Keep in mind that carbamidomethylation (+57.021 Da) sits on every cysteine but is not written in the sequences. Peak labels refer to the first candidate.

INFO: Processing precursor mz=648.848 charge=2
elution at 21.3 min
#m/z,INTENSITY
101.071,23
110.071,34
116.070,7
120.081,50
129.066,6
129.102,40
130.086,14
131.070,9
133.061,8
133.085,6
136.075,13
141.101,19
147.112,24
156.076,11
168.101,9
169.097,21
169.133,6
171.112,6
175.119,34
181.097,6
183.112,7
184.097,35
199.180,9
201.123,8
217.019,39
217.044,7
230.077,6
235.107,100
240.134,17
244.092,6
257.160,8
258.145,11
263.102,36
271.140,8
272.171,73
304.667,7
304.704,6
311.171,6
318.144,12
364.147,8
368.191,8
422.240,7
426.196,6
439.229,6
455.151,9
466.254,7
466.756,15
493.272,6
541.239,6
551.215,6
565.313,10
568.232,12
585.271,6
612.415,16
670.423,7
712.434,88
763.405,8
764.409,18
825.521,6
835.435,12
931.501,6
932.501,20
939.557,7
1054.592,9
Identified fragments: 175.119 -> y1 +R, 712.434 -> y5, 825.521 -> y6 +I, 939.557 -> y7 +N, 1054.592 -> y8 +D, 585.271 -> b6, 455.151 -> b5-NH3, 568.232 -> b6-NH3, 101.071 -> imm. Q
Hits:
- GGQDNIPVLK[+100.0160]R - secure, 99%
PTMs: succinylation on K10; Matched intensity: 18%; Cleavages seen: 5 of 10; Protein: Sodium/potassium-transporting ATPase subunit alpha-3 (Atp1a3, Q6PIC6); Observed mass: 1295.681 Da
Looks chimeric with: DFTPAAQAAFQK (2+), giving 147.112 -> y1, 263.102 -> b2, 364.147 -> b3, 422.240 -> y3, 763.405 -> y7, 931.501 -> y9

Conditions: Taxonomy: Mus musculus. Sample conditions: strain: C57BL/6; material: brain tissue; treatment: sham (saline injection); time: 3 days after surgery; extract: succinyllysine-enriched peptides. Cleaved with trypsin. Spectra were recorded on Q Exactive HF using HCD fragmentation.